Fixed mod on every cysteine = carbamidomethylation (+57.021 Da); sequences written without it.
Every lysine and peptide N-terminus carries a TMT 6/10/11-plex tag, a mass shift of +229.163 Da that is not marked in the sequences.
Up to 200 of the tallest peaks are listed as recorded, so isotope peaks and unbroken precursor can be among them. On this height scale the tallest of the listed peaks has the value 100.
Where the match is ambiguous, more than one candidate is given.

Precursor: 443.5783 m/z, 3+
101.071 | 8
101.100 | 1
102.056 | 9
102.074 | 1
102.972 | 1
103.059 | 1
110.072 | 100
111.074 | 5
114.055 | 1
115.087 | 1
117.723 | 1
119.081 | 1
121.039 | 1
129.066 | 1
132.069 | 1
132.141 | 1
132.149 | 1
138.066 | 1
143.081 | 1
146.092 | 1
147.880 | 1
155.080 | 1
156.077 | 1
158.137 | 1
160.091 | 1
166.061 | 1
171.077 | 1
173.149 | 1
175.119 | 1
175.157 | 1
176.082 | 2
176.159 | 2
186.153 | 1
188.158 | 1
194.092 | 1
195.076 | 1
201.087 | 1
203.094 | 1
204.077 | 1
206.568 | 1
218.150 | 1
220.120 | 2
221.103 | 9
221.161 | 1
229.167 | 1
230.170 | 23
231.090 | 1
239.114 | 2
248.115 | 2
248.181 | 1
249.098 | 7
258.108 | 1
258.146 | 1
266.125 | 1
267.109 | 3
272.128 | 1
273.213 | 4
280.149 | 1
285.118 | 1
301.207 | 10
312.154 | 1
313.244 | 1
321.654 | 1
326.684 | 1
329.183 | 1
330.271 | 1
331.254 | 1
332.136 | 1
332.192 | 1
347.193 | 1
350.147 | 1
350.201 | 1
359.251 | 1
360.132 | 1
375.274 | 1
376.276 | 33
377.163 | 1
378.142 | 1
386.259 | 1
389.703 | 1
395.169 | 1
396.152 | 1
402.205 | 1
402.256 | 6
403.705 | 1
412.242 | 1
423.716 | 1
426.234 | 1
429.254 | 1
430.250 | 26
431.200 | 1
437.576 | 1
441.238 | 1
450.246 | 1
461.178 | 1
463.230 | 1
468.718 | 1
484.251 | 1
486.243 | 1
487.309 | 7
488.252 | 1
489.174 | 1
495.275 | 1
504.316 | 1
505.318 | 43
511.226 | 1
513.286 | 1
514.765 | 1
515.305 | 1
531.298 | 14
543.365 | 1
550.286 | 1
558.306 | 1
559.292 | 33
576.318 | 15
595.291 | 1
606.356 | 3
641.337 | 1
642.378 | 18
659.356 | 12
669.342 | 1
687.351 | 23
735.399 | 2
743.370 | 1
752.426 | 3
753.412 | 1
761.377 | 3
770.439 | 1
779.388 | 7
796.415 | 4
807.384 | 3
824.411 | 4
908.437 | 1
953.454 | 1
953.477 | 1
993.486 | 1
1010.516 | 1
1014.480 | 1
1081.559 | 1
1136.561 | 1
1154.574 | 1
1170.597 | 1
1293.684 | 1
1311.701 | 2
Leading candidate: AEEQHEK - 0.99
Theoretical neutral mass: 1327.7138 Da
Matched intensity: 82%
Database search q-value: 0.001
From protein: Complement C1q tumor necrosis factor-related protein 1 (C1QTNF1, Q9BXJ1)
Residues the ladder does not order: none
Fragment annotation: 101.071 Imm-Q | 102.056 Imm-E | 102.074 Imm-Q isotope | 103.059 Imm-E isotope | 110.072 Imm-H | 111.074 Imm-H isotope | 230.170 tag ion | 239.114 internal-HE-CO | 249.098 internal-HE-H2O | 258.108 internal-EQ | 266.125 internal-QH | 267.109 internal-HE | 273.213 a(1) | 301.207 b(1) | 359.251 y(1)-NH3 | 376.276 y(1) | 395.169 internal-EQH | 402.256 a(2) | 403.705 b(5)-H2O^2 | 412.242 b(2)-H2O | 430.250 b(2) | 437.576 precursor-H2O^3 | 441.238 y(5)-H2O^2 | 450.246 y(5)^2 | 468.718 b(6)-NH3^2 | 487.309 y(2)-H2O | 505.318 y(2) | 514.765 y(6)^2 | 531.298 a(3) | 559.292 b(3) | 642.378 y(3) | 659.356 a(4) | 669.342 b(4)-H2O | 687.351 b(4) | 752.426 y(4)-H2O | 753.412 y(4)-NH3 | 770.439 y(4) | 796.415 a(5) | 807.384 b(5)-NH3 | 824.411 b(5) | 953.454 b(6) | 1010.516 y(6)-H2O

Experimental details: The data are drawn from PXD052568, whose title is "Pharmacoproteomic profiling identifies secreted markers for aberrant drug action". The sample originates from Homo sapiens. The study profiled the effects of 46 drugs and 8 tool compounds with different levels of liver-injury concern on the secretome of HepaRG hepatocyte-like cells, using TMT-based proteomics. Intracellular thermal proteome profiling was used to link dysregulated mechanisms to extracellular markers. Conditions of this sample: strain: HepaRG. Protein digestion was performed with trypsin.